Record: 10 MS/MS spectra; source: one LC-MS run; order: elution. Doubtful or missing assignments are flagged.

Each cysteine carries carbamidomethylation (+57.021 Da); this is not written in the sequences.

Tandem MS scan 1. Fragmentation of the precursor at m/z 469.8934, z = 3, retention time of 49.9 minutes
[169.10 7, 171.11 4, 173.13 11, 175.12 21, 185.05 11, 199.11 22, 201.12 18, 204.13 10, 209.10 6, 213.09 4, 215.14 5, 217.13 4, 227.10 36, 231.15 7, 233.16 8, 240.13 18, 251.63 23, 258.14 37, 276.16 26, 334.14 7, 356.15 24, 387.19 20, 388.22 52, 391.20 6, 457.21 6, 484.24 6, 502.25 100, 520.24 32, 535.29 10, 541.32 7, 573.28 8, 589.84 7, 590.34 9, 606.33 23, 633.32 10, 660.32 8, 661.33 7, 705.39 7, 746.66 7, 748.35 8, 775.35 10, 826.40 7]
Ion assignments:
y4	502.25
y2-H2O	258.14
internal PE	227.10
b4	520.24
y2	276.16
internal PEE	356.15
y4^2+	251.63
internal PE-CO	199.11
y3-H2O	387.19
b5	633.32
y7	775.35
y6	660.32
b6	748.35
y5	573.28
internal AP	169.10
b3	391.20
y4-H2O	484.24
Hits: {"KFDEIDSAPEEK": "high"}
PTMs: none
Formula: C61H94N14O24
Precursor error: +1.3 ppm
Explained intensity: 58%
Neutral mass: 1406.658 Da

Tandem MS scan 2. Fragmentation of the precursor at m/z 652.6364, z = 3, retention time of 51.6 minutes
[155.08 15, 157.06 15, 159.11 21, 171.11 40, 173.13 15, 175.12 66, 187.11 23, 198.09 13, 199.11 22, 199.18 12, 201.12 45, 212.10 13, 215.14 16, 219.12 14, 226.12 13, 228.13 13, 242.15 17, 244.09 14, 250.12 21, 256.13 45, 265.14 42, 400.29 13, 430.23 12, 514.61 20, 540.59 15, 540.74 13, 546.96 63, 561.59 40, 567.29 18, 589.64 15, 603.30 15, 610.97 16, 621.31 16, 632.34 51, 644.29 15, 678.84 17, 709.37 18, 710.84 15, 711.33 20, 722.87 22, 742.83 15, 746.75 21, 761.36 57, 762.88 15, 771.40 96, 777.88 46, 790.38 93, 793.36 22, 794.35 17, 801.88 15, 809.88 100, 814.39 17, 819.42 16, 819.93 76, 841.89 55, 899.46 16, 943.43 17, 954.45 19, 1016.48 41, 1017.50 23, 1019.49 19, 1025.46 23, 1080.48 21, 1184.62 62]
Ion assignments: no ion series assigned
Hits: none found
Neutral mass: 1954.887 Da

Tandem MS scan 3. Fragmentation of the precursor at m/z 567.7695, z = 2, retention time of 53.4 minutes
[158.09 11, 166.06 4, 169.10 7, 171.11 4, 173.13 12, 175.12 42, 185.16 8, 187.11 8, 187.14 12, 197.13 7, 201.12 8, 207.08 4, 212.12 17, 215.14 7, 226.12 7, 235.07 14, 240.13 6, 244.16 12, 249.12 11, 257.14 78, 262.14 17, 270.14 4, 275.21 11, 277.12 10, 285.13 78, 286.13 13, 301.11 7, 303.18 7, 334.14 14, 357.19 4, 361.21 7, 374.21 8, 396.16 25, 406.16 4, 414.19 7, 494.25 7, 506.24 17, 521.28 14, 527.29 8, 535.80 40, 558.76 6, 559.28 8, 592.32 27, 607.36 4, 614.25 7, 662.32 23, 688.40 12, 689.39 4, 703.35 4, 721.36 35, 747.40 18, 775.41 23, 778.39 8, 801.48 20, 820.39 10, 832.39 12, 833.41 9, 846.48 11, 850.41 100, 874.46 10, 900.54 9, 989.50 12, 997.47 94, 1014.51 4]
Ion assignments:
y8	850.41
y9	997.47
b2	285.13
a2	257.14
y1	175.12
y7	721.36
y6	592.32
b3-H2O	396.16
y5	521.28
y8-H2O	832.39
internal FE-CO	249.12
y1-NH3	158.09
internal FE	277.12
y4	374.21
y3	303.18
b5	614.25
prec-H2O^2+	558.76
y7-H2O	703.35
y4-NH3	357.19
internal FEE	406.16
Hits: {"HFEEAFAGAR": "high"}
PTMs: none
Formula: C51H71N15O15
Precursor error: -0.8 ppm
Explained intensity: 55%
Neutral mass: 1133.524 Da

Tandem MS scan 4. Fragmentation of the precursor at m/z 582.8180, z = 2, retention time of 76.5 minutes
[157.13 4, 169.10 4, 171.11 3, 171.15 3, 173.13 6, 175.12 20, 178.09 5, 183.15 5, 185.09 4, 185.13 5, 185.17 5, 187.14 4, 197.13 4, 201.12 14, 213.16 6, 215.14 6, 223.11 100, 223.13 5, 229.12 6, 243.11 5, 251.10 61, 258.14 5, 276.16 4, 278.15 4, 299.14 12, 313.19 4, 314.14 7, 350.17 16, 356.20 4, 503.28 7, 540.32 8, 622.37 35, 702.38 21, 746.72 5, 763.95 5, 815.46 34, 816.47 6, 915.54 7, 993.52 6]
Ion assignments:
a2	223.11
b2	251.10
y7	815.46
y6	702.38
b3	350.17
internal AQN	314.14
y4	503.28
internal VL	213.16
internal LA	185.13
y2-H2O	258.14
internal QN	243.11
internal VL-CO	185.17
y2	276.16
internal LAQ	313.19
internal QNI	356.20
internal LA-CO	157.13
Hits: {"SYVLAQNIEK": "medium"}
Neutral mass: 1163.621 Da

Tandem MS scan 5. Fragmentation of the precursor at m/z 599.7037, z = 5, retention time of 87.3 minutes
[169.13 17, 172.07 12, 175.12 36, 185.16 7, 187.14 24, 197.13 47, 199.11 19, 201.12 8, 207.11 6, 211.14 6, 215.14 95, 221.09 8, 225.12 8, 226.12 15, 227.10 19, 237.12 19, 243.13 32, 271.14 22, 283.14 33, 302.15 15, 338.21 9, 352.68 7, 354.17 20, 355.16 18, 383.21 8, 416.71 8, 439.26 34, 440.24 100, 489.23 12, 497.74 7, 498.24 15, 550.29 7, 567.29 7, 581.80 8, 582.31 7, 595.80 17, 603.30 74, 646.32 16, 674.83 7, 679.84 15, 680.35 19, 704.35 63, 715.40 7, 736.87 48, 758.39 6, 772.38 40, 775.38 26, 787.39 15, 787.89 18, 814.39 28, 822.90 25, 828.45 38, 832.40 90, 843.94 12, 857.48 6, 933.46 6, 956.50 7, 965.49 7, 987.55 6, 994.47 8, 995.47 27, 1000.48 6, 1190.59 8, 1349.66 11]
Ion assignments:
y4	440.24
a2	215.14
y8	832.40
y5	603.30
y6	704.35
internal PV	197.13
y1	175.12
b4-H2O	439.26
internal PAN	283.14
b2	243.13
y22^3+	814.39
y9	995.47
y7	775.38
internal PANA	354.17
internal TP	199.11
internal PE	227.10
internal PEQ	355.16
internal PV-CO	169.13
y9^2+	498.24
y5^2+	302.15
y9-H2O^2+	489.23
b3-H2O	338.21
y3	383.21
internal YG	221.09
y8^2+	416.71
b2-H2O	225.12
y13^2+	674.83
y6^2+	352.68
Hits: {"ELLTPEQYNKPHPVPANAYGATYGAHR": "fairly high"}
PTMs: none
Formula: C135H200N38O40
Precursor error: +1.2 ppm
Explained intensity: 64%
Neutral mass: 2993.482 Da

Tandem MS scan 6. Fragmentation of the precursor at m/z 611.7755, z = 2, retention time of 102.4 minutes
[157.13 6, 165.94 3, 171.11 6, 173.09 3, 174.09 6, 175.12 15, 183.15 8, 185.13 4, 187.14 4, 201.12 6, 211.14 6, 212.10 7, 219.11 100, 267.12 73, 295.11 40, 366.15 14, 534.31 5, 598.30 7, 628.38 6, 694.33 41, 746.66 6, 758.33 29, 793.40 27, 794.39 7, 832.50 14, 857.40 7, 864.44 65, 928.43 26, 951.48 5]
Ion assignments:
a2	267.12
y7-CH4SO	864.44
y5-CH4SO	694.33
b2	295.11
y5	758.33
y6-CH4SO	793.40
y7	928.43
y1	175.12
b3	366.15
y4	598.30
y6	857.40
Hits: {"YMAVCLM[+15.9949]YR": "high"}
PTMs: oxidation on M7
Formula: C53H83N13O14S3
Precursor error: +1.6 ppm
Explained intensity: 63%
Neutral mass: 1221.536 Da

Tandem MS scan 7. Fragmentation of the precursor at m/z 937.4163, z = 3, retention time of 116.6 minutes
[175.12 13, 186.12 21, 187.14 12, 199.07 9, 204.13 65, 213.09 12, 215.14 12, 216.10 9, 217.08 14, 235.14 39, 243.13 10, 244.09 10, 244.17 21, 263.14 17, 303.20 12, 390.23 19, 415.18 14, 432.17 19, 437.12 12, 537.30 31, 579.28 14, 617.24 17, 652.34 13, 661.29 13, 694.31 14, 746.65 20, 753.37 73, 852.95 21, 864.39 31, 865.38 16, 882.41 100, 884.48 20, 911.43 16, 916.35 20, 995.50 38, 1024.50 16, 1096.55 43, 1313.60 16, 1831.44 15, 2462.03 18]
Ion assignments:
y8	882.41
y7	753.37
y2	204.13
y10	1096.55
a2	235.14
y9	995.50
y5	537.30
y2-H2O	186.12
y4	390.23
internal SQTD	432.17
internal PTTDSD	617.24
b2	263.14
y8-NH3	865.38
internal TD	217.08
internal PTTD	415.18
b5	579.28
b6	694.31
y6	652.34
internal TI	215.14
y3	303.20
internal TI-CO	187.14
internal IE	243.13
internal SQ	216.10
internal TD-H2O	199.07
Hits: {"VYSQTDSTPTTDSDSETIETDFSVGK": "fairly high"}
PTMs: none
Formula: C117H180N28O52
Precursor error: -1.1 ppm
Explained intensity: 70%
Neutral mass: 2809.227 Da

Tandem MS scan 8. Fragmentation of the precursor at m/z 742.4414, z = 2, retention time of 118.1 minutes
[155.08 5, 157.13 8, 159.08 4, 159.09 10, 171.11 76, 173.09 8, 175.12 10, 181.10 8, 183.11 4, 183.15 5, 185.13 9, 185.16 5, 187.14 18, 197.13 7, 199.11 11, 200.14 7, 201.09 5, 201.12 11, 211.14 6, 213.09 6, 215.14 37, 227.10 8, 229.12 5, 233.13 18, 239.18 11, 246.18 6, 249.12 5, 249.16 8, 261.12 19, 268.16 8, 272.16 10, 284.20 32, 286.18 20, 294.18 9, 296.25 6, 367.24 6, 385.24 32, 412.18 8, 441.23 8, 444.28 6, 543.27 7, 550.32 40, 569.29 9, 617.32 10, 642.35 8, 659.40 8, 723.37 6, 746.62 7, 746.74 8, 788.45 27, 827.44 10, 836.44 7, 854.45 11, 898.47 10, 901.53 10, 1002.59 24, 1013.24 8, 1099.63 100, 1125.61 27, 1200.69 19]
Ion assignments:
y10	1099.63
b2	171.11
y10^2+	550.32
internal LT	215.14
b4	385.24
b3	284.20
b11	1125.61
y7	788.45
y9	1002.59
internal ALT	286.18
y11	1200.69
internal LT-CO	187.14
internal TP	199.11
y8	901.53
internal PTIEQ	569.29
internal AL	185.13
internal AL-CO	157.13
internal ALT-H2O	268.16
internal TP-H2O	181.10
internal PTIE	441.23
y6	659.40
internal TA	173.09
internal LT-H2O	197.13
y2	246.18
b4-H2O	367.24
internal TA-H2O	155.08
Hits: {"VALTPTIEQTALVK": "high"}
PTMs: none
Formula: C67H118N16O21
Precursor error: +1.7 ppm
Explained intensity: 67%
Neutral mass: 1482.868 Da

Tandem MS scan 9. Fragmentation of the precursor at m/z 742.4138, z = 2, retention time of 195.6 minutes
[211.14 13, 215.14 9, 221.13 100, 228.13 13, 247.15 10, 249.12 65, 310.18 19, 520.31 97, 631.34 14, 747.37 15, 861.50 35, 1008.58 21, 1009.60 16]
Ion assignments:
a2	221.13
y4	520.31
b2	249.12
y7	861.50
y8	1008.58
y2	310.18
y5-H2O	631.34
internal PL	211.14
internal VQ	228.13
internal FV	247.15
Hits: {"TFVQFVLEPLYK": "fairly high"}
PTMs: none
Formula: C74H110N14O18
Precursor error: +0.5 ppm
Explained intensity: 91%
Neutral mass: 1482.813 Da

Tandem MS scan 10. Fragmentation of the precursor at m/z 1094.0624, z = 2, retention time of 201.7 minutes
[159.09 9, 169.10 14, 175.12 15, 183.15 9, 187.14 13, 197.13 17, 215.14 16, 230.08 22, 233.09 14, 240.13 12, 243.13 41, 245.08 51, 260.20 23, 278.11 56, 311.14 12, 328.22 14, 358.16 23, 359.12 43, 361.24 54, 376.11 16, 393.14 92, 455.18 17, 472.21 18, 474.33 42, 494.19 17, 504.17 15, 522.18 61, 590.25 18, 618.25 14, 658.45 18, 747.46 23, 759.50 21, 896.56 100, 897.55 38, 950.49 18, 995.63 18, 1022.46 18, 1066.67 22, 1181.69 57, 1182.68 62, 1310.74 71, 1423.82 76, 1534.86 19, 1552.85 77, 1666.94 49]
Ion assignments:
y8	896.56
b3	393.14
y14	1552.85
y13	1423.82
y12	1310.74
y11 isotope	1182.68
b4	522.18
y11	1181.69
b2	278.11
y3	361.24
internal DE	245.08
internal NDE	359.12
y4	474.33
internal EL	243.13
y2	260.20
internal DEL	358.16
y10	1066.67
internal ND	230.08
y7	759.50
y14-H2O	1534.86
y6	658.45
y9	995.63
internal NDEL	472.21
internal LT-H2O	197.13
a4	494.19
internal LT	215.14
b3-NH3	376.11
b4-H2O	504.17
b5-NH3	618.25
internal LLT	328.22
internal LT-CO	187.14
Hits: {"YNDELELEDAVHTALLTLK": "high"}
PTMs: none
Formula: C97H155N23O34
Precursor error: -0.2 ppm
Explained intensity: 82%
Neutral mass: 2186.110 Da

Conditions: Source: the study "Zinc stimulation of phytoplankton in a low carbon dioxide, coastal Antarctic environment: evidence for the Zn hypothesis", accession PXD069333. Proteins were subjected to digestion with trypsin. Which instrument? Orbitrap Fusion.